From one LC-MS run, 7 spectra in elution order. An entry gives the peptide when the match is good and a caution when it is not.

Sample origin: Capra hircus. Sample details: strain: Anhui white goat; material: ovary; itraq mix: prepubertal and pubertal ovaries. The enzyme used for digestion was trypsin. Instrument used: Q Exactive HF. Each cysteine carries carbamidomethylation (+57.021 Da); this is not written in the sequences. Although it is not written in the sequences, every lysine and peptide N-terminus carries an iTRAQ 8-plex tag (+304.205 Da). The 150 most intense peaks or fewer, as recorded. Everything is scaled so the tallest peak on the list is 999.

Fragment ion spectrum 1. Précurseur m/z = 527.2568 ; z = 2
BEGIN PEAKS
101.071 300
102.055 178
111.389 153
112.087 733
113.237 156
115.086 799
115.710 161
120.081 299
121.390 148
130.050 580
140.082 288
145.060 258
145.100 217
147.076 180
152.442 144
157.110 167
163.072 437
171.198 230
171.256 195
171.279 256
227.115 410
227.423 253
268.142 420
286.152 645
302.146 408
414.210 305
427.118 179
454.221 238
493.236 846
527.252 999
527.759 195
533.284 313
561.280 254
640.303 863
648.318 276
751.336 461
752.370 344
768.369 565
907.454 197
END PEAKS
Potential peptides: unknown
Measured neutral mass: 1052.499 Da

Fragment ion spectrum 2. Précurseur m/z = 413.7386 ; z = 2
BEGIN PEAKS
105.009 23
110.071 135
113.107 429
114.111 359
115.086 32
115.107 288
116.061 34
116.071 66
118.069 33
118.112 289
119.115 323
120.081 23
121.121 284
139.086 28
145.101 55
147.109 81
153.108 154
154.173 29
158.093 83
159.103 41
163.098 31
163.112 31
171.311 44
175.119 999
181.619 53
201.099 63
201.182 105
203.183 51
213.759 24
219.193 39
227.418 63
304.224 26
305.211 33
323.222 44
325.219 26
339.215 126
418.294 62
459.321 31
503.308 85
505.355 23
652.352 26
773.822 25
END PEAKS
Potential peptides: unassigned
Measured neutral mass: 825.463 Da

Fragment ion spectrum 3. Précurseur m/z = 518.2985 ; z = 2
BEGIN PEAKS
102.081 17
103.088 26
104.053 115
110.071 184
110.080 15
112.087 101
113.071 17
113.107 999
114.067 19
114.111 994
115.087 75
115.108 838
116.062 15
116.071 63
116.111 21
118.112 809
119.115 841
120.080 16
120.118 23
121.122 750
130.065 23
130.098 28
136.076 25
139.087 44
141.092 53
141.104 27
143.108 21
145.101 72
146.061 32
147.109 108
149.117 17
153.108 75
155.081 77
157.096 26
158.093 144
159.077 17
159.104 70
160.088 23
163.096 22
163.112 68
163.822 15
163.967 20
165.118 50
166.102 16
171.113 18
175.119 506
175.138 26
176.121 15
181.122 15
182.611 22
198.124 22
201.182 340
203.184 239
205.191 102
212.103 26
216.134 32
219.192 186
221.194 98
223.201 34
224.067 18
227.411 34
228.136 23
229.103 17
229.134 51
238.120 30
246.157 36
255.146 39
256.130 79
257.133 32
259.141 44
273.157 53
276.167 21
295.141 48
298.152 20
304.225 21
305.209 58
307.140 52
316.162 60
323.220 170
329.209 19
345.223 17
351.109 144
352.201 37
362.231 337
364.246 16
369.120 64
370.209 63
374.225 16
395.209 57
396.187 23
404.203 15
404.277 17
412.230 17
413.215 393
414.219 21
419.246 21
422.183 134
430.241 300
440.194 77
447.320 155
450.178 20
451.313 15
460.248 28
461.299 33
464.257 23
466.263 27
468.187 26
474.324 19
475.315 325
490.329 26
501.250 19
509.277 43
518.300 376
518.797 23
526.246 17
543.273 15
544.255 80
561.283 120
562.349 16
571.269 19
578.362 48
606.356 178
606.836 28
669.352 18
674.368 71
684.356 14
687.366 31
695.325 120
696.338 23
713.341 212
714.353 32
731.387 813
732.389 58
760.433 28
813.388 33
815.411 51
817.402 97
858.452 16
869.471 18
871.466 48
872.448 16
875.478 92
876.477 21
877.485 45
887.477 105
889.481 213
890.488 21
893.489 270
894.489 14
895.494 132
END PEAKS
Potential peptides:
1. GIMPGTR, probability 0.50
2. none of these, probability 0.50
Measured neutral mass: 1034.582 Da
Matched peaks:
ion	m/z
y1	175.119
y2	276.167
y4	430.241
y5	561.283
y6	674.368
b1	362.231
b2	475.315
b3	606.356
b5	760.433
y1-NH3	158.093
y2-NH3	259.141
y3-NH3	316.162
y4-H2O	412.230
y4-NH3	413.215
y5-H2O	543.273
y5-NH3	544.255
a2	447.320
a3	578.362
precursor(2+)	518.300
internal PGT-H2O	238.120
internal PGT	256.130
immonium M	104.053
immonium R-NH3	112.087
reporter ion	113.107
reporter ion	114.111
reporter ion	115.108
reporter ion	116.111
reporter ion	118.112
reporter ion	119.115
reporter ion	120.118
reporter ion	121.122
y1 13C	176.121
internal PGT 13C	257.133
y4-NH3 13C	414.219

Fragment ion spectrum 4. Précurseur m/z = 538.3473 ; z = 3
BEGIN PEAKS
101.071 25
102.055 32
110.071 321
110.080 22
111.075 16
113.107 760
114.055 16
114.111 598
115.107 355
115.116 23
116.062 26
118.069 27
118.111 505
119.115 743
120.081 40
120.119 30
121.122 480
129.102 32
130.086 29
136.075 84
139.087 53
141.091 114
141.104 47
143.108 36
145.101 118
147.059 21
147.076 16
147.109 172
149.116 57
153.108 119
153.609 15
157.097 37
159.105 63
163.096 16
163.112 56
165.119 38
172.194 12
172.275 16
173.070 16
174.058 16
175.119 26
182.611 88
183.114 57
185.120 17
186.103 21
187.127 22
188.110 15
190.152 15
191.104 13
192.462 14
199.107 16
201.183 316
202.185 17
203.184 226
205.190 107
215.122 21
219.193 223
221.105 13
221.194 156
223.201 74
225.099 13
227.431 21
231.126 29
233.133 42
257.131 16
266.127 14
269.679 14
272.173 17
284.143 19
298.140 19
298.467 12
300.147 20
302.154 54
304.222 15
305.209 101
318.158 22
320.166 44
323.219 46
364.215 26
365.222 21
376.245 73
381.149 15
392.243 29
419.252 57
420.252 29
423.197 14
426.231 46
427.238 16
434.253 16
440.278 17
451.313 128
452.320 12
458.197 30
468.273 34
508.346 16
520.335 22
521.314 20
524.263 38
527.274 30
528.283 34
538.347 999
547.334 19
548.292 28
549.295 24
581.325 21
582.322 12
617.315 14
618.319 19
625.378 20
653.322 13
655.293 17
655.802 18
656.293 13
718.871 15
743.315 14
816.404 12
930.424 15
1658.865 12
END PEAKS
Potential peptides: unassigned
Measured neutral mass: 1612.020 Da

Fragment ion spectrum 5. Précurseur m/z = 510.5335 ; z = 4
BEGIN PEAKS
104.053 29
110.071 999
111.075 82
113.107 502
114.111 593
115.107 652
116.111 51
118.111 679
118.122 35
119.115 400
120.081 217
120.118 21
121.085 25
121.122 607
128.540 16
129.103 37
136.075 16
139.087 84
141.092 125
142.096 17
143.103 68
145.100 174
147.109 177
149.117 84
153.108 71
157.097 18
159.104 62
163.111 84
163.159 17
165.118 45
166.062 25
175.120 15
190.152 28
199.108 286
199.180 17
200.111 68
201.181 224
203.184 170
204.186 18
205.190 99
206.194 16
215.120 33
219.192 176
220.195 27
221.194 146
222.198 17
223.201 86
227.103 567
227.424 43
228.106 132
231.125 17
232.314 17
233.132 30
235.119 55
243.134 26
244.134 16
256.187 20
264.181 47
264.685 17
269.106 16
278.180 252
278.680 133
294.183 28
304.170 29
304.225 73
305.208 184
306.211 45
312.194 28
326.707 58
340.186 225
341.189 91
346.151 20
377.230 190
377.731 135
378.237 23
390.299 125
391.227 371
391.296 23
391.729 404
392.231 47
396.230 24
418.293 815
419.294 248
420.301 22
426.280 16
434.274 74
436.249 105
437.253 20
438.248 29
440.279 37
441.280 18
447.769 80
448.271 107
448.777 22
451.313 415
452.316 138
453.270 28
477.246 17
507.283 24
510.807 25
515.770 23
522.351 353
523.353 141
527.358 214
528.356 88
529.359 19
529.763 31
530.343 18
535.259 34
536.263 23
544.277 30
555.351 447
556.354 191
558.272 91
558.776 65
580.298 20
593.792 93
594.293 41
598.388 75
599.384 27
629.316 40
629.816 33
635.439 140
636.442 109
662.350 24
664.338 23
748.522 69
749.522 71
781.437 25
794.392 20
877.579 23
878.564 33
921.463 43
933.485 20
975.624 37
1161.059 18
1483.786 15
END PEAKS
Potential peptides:
1. MAPSETHGAAAIFK, probability 0.85
2. none of these, probability 0.15
Modifications: only the fixed ones; Share of listed intensity explained: 37%; Measured neutral mass: 2038.105 Da
Matched peaks:
ion	m/z
y1	451.313
y2	598.388
b1	436.249
b2	507.283
b6	921.463
b7(2+)	529.763
b8(2+)	558.272
b9(2+)	593.792
b10(2+)	629.316
immonium M	104.053
immonium H	110.071
reporter ion	113.107
reporter ion	114.111
reporter ion	115.107
reporter ion	116.111
reporter ion	118.111
reporter ion	118.122
reporter ion	119.115
reporter ion	120.118
reporter ion	121.122
immonium H 13C	111.075
b1 13C	437.253
y1 13C	452.316
b8(2+) 13C	558.776
b9(2+) 13C	594.293
b10(2+) 13C	629.816

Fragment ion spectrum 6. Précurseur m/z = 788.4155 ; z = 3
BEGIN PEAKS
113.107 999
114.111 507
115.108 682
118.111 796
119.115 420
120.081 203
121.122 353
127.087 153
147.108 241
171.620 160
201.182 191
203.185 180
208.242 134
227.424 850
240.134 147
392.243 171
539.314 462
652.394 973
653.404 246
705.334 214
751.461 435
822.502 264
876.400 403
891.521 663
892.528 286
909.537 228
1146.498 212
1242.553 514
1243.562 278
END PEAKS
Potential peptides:
1. SFLVASVLPGPDGNMNSPTR, probability 0.90
Modifications: only the fixed ones; Share of listed intensity explained: 76%; Measured neutral mass: 2362.225 Da
Matched peaks:
ion	m/z
y6	705.334
y8	876.400
y12	1242.553
b1	392.243
b2	539.314
b3	652.394
b4	751.461
b5	822.502
b6	909.537
b6-H2O	891.521
reporter ion	113.107
reporter ion	114.111
reporter ion	115.108
reporter ion	118.111
reporter ion	119.115
reporter ion	121.122
b6-H2O 13C	892.528
y12 13C	1243.562

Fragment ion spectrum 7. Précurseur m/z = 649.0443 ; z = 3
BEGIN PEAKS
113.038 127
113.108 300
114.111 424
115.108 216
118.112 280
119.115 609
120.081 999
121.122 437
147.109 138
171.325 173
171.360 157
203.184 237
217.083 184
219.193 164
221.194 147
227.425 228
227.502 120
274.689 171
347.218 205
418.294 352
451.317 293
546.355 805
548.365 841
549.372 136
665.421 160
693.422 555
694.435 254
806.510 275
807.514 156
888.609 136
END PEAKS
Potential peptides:
1. LQFIFTDIDPK, probability 0.95
Modifications: only the fixed ones; Share of listed intensity explained: 67%; Measured neutral mass: 1944.111 Da
Matched peaks:
ion	m/z
y1	451.317
y2	548.365
y2(2+)	274.689
b1	418.294
b2	546.355
b3	693.422
b4	806.510
a3	665.421
internal TD	217.083
reporter ion	113.108
reporter ion	114.111
reporter ion	115.108
reporter ion	118.112
reporter ion	119.115
reporter ion	121.122
y2 13C	549.372
b4 13C	807.514